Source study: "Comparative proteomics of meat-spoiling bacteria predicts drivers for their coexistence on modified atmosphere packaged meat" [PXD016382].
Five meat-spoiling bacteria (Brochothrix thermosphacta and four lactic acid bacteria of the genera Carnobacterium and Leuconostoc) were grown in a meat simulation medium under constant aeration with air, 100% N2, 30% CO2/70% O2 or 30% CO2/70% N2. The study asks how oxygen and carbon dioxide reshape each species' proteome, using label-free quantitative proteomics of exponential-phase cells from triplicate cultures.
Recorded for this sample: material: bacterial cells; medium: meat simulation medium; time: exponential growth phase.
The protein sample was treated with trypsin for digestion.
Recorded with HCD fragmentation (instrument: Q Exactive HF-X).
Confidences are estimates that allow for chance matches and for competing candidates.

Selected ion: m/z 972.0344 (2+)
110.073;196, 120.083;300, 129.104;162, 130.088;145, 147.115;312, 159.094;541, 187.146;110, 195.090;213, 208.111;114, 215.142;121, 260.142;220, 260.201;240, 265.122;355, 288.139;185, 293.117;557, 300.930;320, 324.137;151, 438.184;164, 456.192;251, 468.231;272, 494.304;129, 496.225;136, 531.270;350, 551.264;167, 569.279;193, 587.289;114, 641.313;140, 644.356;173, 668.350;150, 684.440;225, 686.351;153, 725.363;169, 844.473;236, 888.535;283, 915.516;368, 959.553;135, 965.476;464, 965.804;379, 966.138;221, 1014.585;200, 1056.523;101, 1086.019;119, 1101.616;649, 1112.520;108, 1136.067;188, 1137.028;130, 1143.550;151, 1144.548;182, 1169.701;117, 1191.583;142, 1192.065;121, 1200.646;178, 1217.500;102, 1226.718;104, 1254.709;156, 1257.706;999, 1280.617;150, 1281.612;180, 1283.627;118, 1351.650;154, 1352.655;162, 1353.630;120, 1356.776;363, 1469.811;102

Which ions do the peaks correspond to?
y14 at 1257.71, y12 at 1101.62, immonium W at 159.09, y10 at 915.52, y15 at 1356.78, y6 at 531.27, b4-H2O at 456.19, y9 at 844.47, y11 at 1014.59, b5-H2O at 569.28, a2 at 288.14, y7 at 644.36, b7-H2O at 725.36, b6-H2O at 668.35, b5 at 587.29, b15 at 1469.81

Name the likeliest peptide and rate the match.
EWGTLVGVSVASLIGGANGR, 0.99

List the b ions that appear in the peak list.
b5 and b15.